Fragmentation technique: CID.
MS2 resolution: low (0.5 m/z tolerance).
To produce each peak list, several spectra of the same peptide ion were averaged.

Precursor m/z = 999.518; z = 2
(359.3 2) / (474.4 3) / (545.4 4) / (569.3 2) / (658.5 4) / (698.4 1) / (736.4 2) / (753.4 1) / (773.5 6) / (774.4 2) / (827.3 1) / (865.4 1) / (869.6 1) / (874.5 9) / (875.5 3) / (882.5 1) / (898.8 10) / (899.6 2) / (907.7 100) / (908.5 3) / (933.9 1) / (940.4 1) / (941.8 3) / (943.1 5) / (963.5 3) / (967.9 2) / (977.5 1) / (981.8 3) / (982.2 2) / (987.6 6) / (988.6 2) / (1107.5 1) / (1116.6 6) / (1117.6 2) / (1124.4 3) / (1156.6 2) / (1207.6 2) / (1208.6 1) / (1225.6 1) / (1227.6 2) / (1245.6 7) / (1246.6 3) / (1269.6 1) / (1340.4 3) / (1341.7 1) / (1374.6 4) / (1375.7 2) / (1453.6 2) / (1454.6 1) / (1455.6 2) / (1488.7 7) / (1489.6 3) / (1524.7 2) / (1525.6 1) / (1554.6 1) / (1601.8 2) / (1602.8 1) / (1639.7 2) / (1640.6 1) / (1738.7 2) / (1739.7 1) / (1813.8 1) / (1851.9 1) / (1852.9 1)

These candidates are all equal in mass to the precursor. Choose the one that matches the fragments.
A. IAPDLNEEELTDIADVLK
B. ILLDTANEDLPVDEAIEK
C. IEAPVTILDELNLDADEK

Which one? A, IAPDLNEEELTDIADVLK. Matched ions (b and y): 25 for A, 2 for B and 3 for C.

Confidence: firm
Marked peaks: y4 (474.4), y5 (545.4), y6 (658.5), y7 (773.5), y7 13C (774.4), y8 (874.5), y8 13C (875.5), y16-H2O 2+ (898.8), y16 2+ (907.7), y17 2+ (943.1), y9 (987.6), y9 13C (988.6), y10 (1116.6), y10 13C (1117.6), b10 (1124.4), y11 (1245.6), y11 13C (1246.6), b12 (1340.4), y12 (1374.6), y12 13C (1375.7), b13 (1453.6), b13 13C (1454.6), y13 (1488.7), y13 13C (1489.6), b14 (1524.7), b14 13C (1525.6), y14 (1601.8), y14 13C (1602.8), b15 (1639.7), b15 13C (1640.6), b16 (1738.7), b16 13C (1739.7)